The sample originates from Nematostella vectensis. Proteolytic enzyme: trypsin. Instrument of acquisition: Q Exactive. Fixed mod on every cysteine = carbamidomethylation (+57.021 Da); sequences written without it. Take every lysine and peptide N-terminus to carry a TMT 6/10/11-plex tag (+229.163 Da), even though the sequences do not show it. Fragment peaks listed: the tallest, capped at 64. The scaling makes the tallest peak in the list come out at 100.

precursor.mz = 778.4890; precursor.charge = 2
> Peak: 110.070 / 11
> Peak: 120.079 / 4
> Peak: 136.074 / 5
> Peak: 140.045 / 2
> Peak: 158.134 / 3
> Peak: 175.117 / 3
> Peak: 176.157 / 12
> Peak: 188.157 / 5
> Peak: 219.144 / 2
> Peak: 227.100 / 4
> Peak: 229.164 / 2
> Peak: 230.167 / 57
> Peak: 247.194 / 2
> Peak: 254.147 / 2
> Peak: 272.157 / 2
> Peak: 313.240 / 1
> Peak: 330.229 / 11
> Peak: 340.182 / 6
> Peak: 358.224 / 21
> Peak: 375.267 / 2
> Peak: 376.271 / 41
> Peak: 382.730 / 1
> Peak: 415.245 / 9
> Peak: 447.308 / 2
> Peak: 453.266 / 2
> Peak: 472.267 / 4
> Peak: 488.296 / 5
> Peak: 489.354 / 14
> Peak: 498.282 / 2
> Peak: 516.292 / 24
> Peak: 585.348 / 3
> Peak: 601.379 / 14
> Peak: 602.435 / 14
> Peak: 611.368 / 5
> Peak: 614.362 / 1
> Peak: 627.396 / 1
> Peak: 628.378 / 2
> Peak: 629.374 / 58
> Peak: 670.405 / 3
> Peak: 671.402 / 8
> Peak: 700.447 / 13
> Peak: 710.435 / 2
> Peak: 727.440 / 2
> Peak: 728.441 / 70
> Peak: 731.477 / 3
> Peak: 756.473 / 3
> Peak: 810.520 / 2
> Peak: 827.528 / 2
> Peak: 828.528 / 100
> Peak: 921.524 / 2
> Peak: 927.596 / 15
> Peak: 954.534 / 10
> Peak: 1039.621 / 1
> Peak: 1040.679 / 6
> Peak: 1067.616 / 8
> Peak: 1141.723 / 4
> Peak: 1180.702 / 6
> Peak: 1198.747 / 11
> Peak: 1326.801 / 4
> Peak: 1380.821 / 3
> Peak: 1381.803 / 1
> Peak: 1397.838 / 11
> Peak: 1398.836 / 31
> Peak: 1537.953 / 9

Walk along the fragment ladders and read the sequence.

For the precursor at m/z 778.4890 in charge state 2+, the neutral mass is 1554.963 Da.

y ladder (C-terminus first), start = water + proton (19.018):
y1 376.271: +357.253 = K(+229.16)
y2 489.354: +113.083 = L/I
y3 602.435: +113.081 = L/I
y4 731.477: +129.042 = E
y5 828.528: +97.051 = P
y6 927.596: +99.068 = V
y7 1040.679: +113.083 = L/I
y8 1141.723: +101.044 = T
y9 1198.747: +57.024 = G
From the last y ion to the whole peptide (MH+): 357.22 = Q with the terminal +229.16

b ladder, starting at 1.007 for a proton, read from the N-terminus:
b1 358.224: +357.217 = Q with the terminal +229.16
b2 415.245: +57.021 = G
b3 516.292: +101.047 = T
b4 629.374: +113.082 = L/I
b5 728.441: +99.067 = V
b7 954.534: +226.093 = a gap that fits E + P (order open)
b8 1067.616: +113.082 = L/I
b9 1180.702: +113.086 = L/I
Last b -> MH+ - H2O (whole peptide): 357.26 = K(+229.16)

QGTLVPELLK, calculated mass 1554.975 Da, is the peptide that was matched. The steps do not tell L from I, so the letters chosen there are not shown by the ladders.

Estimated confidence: 0.99
Assignments: 227.100 (int. PE); 230.167 (whole tag); 254.147 (int. GTL-H2O); 272.157 (int. GTL); 330.229 (a1); 340.182 (int. PEL); 358.224 (b1); 376.271 (y1); 415.245 (b2); 453.266 (int. PELL); 488.296 (a3); 489.354 (y2); 498.282 (b3-H2O); 516.292 (b3); 601.379 (a4); 602.435 (y3); 611.368 (b4-H2O); 629.374 (b4); 700.447 (a5); 710.435 (b5-H2O); 728.441 (b5); 731.477 (y4); 810.520 (y5-H2O); 828.528 (y5); 927.596 (y6); 954.534 (b7); 1039.621 (a8); 1040.679 (y7); 1067.616 (b8); 1141.723 (y8); 1180.702 (b9); 1198.747 (y9)